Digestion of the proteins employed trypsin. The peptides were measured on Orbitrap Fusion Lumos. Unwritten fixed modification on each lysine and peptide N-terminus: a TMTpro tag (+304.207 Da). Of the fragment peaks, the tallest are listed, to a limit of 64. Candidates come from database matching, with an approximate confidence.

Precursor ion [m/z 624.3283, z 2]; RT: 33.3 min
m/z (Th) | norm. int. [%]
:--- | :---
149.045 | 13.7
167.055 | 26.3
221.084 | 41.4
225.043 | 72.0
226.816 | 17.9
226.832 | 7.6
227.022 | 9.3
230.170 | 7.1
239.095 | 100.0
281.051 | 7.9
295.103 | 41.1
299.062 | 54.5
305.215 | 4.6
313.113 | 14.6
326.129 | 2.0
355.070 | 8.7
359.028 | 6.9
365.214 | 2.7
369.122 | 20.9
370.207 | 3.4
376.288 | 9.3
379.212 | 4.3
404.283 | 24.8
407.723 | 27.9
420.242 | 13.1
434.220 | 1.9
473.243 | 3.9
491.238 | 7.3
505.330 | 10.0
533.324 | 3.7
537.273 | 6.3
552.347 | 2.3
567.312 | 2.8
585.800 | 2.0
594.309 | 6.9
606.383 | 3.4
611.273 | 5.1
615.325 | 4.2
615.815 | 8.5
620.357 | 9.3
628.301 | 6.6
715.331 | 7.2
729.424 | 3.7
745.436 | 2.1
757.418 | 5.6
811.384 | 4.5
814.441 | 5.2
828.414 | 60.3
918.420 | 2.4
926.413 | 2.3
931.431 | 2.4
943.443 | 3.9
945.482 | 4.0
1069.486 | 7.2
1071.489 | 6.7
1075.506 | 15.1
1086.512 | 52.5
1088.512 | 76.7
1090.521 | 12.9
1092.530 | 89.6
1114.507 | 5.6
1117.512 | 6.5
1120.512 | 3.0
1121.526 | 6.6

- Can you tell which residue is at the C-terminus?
  Arginine, R.

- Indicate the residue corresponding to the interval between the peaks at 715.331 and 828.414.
  For a gap of 113.083, the match is leucine or isoleucine (L/I), with residue mass 113.084.

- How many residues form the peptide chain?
  Residue count: 8.

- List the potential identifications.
  DLSHGMQR
Confidence in the match: high
Other candidates: n/a

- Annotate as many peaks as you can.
  828.41 -> y7 | 407.72 -> b5++ | 420.24 -> b1 | 505.33 -> a2 | 620.36 -> b3 | 615.82 -> precursor-NH3++ | 491.24 -> y4 | 715.33 -> y6 | 628.30 -> y5 | 537.27 -> b7++ | 757.42 -> b4 | 814.44 -> b5 | 611.27 -> y5-NH3 | 305.22 -> whole tag | 811.38 -> y7-NH3 | 379.21 -> b4++ | 615.33 -> precursor-H2O++ | 945.48 -> b6 | 473.24 -> b6++ | 533.32 -> b2 | 729.42 -> a4 | 370.21 -> b4-H2O++ | 434.22 -> y3

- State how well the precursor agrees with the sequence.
  The theoretical m/z is 624.3279, which gives an error of +0.6 ppm.

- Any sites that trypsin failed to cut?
  Zero.

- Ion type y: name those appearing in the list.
  y3, y4, y5, y6 and y7.

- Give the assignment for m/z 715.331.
  The ion y6 gives the peak at m/z 715.331; it corresponds to the last 6 residues (SHGMQR), charge 1+.